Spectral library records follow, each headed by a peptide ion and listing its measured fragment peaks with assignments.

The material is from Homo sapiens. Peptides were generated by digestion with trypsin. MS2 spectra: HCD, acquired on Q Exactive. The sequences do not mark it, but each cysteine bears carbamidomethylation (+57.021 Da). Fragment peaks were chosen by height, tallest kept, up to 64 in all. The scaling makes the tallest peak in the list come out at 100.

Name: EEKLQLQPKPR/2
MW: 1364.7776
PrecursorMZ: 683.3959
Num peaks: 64
110.0713 2
129.1020 78
130.0861 5
136.0754 5
147.1126 22
158.0917 3 y1-NH3+
170.8241 2
171.1489 5
175.1187 26 y1+
183.1489 10
208.3365 2
208.3502 2
211.1436 11
231.0970 5 a2+
240.1336 5
241.0818 3 b2-H2O+
242.1495 2 internal LQ
251.1026 6
259.0925 2 b2+
260.1962 8
272.1714 17 y2+
279.0972 18
289.1328 18
299.1386 8
303.8838 3
327.1336 10
339.2370 3
357.2489 100
369.1759 7 b3-H2O+
378.1655 17
387.1862 2 b3+
388.2021 9
424.1856 6
454.2672 2
464.2506 9
480.2086 4
482.2594 21 b4-H2O+
497.3182 56 y4+
500.2709 13 b4+
520.3119 7
554.3513 23 y9++
568.2896 63
593.2904 2
602.2960 3
607.3658 3
608.3509 5 y5-NH3+
610.3173 6 b5-H2O+
618.8724 9 y10++
625.3774 25 y5+
628.3300 6 b5+
665.8736 5
666.2917 9
674.3893 50 p-H2O++
674.8279 2
701.3262 3
723.4009 5 b6-H2O+
738.4601 39 y6+
741.4125 5 b6+
849.4949 8 y7-NH3+
851.4584 5 b7-H2O+
866.5175 61 y7+
869.4704 5 b7+
979.6021 53 y8+
1107.6984 6 y9+
Confidence: confident

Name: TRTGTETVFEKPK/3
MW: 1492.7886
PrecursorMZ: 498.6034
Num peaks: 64
102.0552 17 Imm-E
120.0808 35 Imm-F
129.1021 71 y1-H2O+
130.0495 4
130.0861 3 y1-NH3+
136.0755 17
147.1126 8 y1+
173.1283 13 internal TV-CO
201.1229 6 internal TV
213.0867 5
219.1487 5 internal VF-CO
226.1548 16 y2-H2O+
240.1339 14 internal EK-H2O
241.1282 5 b2-NH3+
244.1653 48 y2+
247.1434 4 internal VF
249.1231 7 internal FE-CO
258.1441 4 internal EK
258.1562 4 b2+
265.1181 9
277.1179 9 internal FE
293.1128 3
309.6638 3
314.6560 9 b6-H2O++
323.6603 3 b6++
324.6890 17 y5++
351.1814 4
354.2490 4 y3-H2O+
356.1735 6
365.1795 13 b7-H2O++
372.2600 22 y3+
374.1838 7 b7++
374.2231 3 y6++
376.1864 4 internal VFE
400.7156 11
405.2123 6 internal FEK
416.2239 4 b4+
473.2466 5
477.2332 3 internal ETVF
483.2911 6 y4-H2O+
487.2976 6
489.2772 4 a5+
501.3023 24 y4+
502.2652 3 internal FEKP
517.2720 24 b5+
599.3066 5
602.2851 3
618.3188 13 a6+
628.3040 4 b6-H2O+
646.3137 64 b6+
648.3699 100 y5+
682.3067 3
703.3301 8
703.3748 10
719.3652 14 a7+
729.3502 49 b7-H2O+
747.3604 63 b7+
747.4380 24 y6+
774.4081 3
781.3736 4
818.4338 15 a8+
832.4154 5
846.4288 19 b8+
848.4890 8 y7+
Confidence: confident

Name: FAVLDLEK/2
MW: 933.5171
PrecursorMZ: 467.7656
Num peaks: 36
103.0543 3
120.0806 100 Imm-F
129.1020 3 y1-H2O+
130.0860 2 y1-NH3+
143.1175 2 internal AV-CO
147.1124 5 y1+
171.1124 2 internal AV
185.1645 3 internal VL-CO
191.1174 40 a2+
201.1229 2 internal LD-CO
213.1592 3 internal VL
219.1123 28 b2+
229.1179 4 internal LD
240.1337 2
243.1333 2 internal LE
258.1444 6 y2-H2O+
273.1589 1
276.1548 8 y2+
303.8774 1
318.1803 3 b3+
328.1859 11 internal VLD
342.2019 3 internal LDL
358.1599 3 internal DLE
389.2384 11 y3+
399.2231 4 internal AVLD
413.2747 2
441.2693 2 internal VLDL
457.2278 2
471.2430 3 internal LDLE
504.2648 14 y4+
512.3071 2
570.3109 2
617.3484 25 y5+
641.3490 1
716.4161 39 y6+
787.4529 25 y7+
Confidence: confident

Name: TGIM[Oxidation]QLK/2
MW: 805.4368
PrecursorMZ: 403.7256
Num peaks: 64
102.0551 10
110.0713 10
113.0710 4
115.0866 5
116.0705 3
120.0807 15
129.1020 100 y1-H2O+
130.0860 25 y1-NH3+
131.0812 8 a2+
136.0754 22
143.0812 4
143.1176 11
147.1125 38 y1+
157.0969 4
158.0922 6
159.0761 10 b2+
169.1332 3
173.1283 4
175.1187 46
197.1282 4
201.1229 4
223.1550 4
226.1185 5
228.1703 4
230.1500 4
232.1407 3
235.1465 5
244.1287 4
248.1602 12
251.1498 6
259.6669 4
260.1969 5 y2+
262.1394 20
273.1190 5
276.1007 7
288.2024 5
324.6898 4 y5++
333.1761 6
339.1837 4
347.2284 7
347.6970 4
371.2278 5 y3-NH3+
379.2079 4
382.2081 4
386.2025 5
389.1845 7 internal IM[Oxidation]Q
451.2653 10
471.2932 14 y4-CH4SO+
508.2495 4
512.2823 5
518.3256 4
535.2894 24 y4+
546.3213 7
566.2919 29
570.3594 4
584.3738 7 y5-CH4SO+
631.4114 5
637.2922 6
641.3964 17 y6-CH4SO+
648.3736 8 y5+
659.4062 4
694.3876 9
705.3956 16 y6+
765.3871 4
Confidence: confident